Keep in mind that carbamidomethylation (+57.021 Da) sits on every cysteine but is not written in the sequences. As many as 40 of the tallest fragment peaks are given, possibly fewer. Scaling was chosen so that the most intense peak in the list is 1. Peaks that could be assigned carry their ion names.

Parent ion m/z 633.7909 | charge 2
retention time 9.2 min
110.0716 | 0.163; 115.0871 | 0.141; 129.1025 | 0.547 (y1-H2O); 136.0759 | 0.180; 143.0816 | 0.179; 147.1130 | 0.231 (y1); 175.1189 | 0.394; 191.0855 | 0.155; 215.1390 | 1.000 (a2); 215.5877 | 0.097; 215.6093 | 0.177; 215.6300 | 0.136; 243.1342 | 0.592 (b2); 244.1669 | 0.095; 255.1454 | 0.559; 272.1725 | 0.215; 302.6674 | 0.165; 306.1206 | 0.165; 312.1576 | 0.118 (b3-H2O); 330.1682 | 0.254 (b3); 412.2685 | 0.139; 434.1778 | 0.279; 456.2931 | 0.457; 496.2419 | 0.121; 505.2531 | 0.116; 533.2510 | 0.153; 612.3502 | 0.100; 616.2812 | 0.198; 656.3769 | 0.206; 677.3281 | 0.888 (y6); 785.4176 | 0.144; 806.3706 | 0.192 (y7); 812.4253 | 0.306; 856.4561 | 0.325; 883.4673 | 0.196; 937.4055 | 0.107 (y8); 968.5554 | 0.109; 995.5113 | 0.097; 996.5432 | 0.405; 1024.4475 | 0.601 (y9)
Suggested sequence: LESMEPCSSVK [very high]
Mods: only the fixed ones; Molecular formula: C51H87N13O20S2; Calculated mass: 1265.5632 Da; Mass error: +3.2 ppm; Intensity explained: 42%; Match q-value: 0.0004; Source protein: Cysteine synthase (LOC100834135, A0A0Q3HC79); Protein's organism: Brachypodium distachyon

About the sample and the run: The sample comes from Brachypodium distachyon. The sample: material: leaf; health: healthy; extract: co-immunoprecipitation eluate, in-gel trypsin digest. enzyme=trypsin. These are HCD spectra acquired on Q Exactive HF.